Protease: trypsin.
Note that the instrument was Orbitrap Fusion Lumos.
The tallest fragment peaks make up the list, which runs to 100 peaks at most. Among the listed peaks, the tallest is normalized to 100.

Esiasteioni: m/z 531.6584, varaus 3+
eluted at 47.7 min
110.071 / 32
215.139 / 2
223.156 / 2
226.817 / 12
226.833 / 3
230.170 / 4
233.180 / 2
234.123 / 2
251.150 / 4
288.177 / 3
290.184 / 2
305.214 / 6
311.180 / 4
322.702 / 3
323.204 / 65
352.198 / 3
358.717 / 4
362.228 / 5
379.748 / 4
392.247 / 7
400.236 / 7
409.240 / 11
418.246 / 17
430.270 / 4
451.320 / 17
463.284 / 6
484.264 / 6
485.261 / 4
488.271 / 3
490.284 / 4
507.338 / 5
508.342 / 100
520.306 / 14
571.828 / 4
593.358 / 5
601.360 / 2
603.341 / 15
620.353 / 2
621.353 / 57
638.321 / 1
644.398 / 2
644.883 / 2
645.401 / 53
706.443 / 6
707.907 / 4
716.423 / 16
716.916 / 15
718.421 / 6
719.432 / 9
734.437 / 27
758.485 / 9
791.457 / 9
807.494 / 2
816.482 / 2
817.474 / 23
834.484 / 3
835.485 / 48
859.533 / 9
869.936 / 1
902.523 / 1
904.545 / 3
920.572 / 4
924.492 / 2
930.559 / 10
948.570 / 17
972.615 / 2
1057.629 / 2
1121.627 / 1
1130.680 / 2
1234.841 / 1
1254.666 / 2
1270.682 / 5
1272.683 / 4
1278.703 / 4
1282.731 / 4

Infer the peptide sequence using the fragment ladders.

Precursor record: m/z 531.6584 | charge 3+ | neutral mass 1591.953 Da.

We read the y series from the C-terminus, starting from water plus a proton (19.018):
y1 451.320: +432.302 = K(+304.21)
y2 508.342: +57.022 = G
y3 645.401: +137.059 = H
y4 758.485: +113.084 = L/I
y5 859.533: +101.048 = T
y6 972.615: +113.082 = L/I
y8 1130.680: +158.065 = possibly A + S, or G + T (order not shown)
What remains between the final y ion and the whole peptide (MH+)? 462.28 = possibly A + S, or G + T, after taking off the terminal +304.21 (order not shown)

Stepping through the b ions from the N-terminus, beginning from a proton (1.007):
b1 392.247: +391.240 = S with the terminal +304.21
b2 463.284: +71.037 = A
b3 520.306: +57.022 = G
b4 621.353: +101.047 = T
b5 734.437: +113.084 = L/I
b6 835.485: +101.048 = T
b7 948.570: +113.085 = L/I
How far from the last b ion to MH+ minus water? 626.38 = unidentified residues

Record: peptide (+304.21)-SAGTITLHGK(+304.21), matched; mass 1591.954 Da, calculated. The masses do not tell L from I, so that choice is not read from the ladders.

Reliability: 99%
Assignments: 508.342 y2; 323.204 y3^2; 621.353 b4; 645.401 y3; 835.485 b6; 110.071 immonium H; 734.437 b5; 817.474 b6-18; 451.320 y1; 948.570 b7; 716.423 b5-18; 603.341 b4-18; 520.306 b3; 930.559 b7-18; 758.485 y4; 859.533 y5; 392.247 b1; 463.284 b2; 706.443 a5; 305.214 cleaved tag; 593.358 a4; 920.572 a7; 251.150 internal LH; 430.270 y5^2; 379.748 y4^2; 571.828 b9^2; 352.198 internal TLH; 807.494 a6; 1130.680 y8; 223.156 internal LH-28; 215.139 internal TI; 601.360 y9^2; 972.615 y6